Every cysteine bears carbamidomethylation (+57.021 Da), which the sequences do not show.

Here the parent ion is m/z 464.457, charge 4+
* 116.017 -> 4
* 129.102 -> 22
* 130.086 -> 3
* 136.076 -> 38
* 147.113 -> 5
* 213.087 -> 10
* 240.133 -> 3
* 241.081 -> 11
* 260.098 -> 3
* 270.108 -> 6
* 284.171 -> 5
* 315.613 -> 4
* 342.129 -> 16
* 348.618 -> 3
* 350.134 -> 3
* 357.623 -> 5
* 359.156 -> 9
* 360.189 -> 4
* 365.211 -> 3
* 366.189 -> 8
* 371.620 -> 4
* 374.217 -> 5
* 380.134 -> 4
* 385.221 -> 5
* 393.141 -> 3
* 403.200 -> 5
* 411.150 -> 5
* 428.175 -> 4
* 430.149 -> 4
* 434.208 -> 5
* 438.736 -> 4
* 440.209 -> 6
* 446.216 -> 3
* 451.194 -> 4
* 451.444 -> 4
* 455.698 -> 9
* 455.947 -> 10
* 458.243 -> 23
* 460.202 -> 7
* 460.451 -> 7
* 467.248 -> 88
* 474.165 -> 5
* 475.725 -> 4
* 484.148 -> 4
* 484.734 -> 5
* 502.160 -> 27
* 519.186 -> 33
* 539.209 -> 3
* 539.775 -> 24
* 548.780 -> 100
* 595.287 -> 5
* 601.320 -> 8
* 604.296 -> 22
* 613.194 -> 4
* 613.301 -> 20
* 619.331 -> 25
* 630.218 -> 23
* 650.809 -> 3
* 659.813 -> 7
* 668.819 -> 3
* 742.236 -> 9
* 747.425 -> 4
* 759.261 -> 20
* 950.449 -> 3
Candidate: PDECQEYGEKPHTHK 99%
Order not fixed by the main ion series: P1-D2, P11-H12
Marked peaks:
| m/z | ion |
|---|---|
| 147.11 | y1 |
| 284.17 | y2 |
| 385.22 | y3 |
| 619.33 | y5 |
| 747.43 | y6 |
| 374.22 | y6^2 |
| 438.74 | y7^2 |
| 467.25 | y8^2 |
| 548.78 | y9^2 |
| 366.19 | y9^3 |
| 613.30 | y10^2 |
| 213.09 | b2 |
| 342.13 | b3 |
| 502.16 | b4 |
| 630.22 | b5 |
| 759.26 | b6 |
| 129.10 | y1-H2O |
| 130.09 | y1-NH3 |
| 601.32 | y5-H2O |
| 365.21 | y6-H2O^2 |
| 458.24 | y8-H2O^2 |
| 539.78 | y9-H2O^2 |
| 604.30 | y10-H2O^2 |
| 668.82 | y11-NH3^2 |
| 484.15 | b4-H2O |
| 613.19 | b5-NH3 |
| 742.24 | b6-NH3 |
| 474.17 | a4 |
| 460.20 | prec-NH3^4 |
| 350.13 | int. EYG |
| 136.08 | immonium Y |
| 460.45 | prec-NH3^4 M+1 |

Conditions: Experimental condition: run type: standard. Fragmentation used: HCD. Source: synthetic peptides.